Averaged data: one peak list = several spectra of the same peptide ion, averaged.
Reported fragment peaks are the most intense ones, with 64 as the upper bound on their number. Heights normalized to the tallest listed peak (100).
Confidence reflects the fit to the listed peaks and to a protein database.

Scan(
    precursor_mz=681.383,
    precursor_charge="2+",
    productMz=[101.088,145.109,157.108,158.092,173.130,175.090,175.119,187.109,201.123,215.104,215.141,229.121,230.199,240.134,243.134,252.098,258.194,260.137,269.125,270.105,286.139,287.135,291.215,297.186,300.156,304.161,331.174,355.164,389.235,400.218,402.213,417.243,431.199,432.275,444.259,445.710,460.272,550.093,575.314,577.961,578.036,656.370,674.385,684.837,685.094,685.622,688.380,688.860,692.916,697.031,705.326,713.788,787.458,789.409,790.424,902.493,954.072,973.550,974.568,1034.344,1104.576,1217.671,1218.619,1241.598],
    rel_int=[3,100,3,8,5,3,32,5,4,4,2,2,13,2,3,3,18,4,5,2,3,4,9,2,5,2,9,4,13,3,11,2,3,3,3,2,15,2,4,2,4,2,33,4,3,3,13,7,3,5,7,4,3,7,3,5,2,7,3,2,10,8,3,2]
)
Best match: (itraq4)-IMAIDVASLER
Conf.: confident
Next best: none found
Modifications: an iTRAQ 4-plex tag on the N-terminus | Intensity explained: 72% | Cleavages seen: 9 of 10 | Order not shown by the fragments: A7-S8
Fragment assignments:
145.109	whole tag
674.385	y6
175.119	y1
258.194	b1
460.272	b3
389.235	b2
230.199	a1
688.380	b5
1104.576	y10
158.092	y1-NH3
789.409	y7
300.156	internal AID
902.493	y8
187.109	internal DV-CO
173.130	internal SL-CO
201.123	internal SL
215.104	internal DV
575.314	y5
287.135	y2-NH3
286.139	internal DVA
787.458	b6
243.134	internal LE
790.424	y7 isotope
432.275	a3
400.218	y3-NH3
157.108	y1-H2O
431.199	internal MAID
229.121	internal ID
304.161	y2
656.370	y6-H2O
215.141	internal LE-CO
417.243	y3

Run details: Sampled organism(s): Arabidopsis thaliana. Fragmentation = HCD.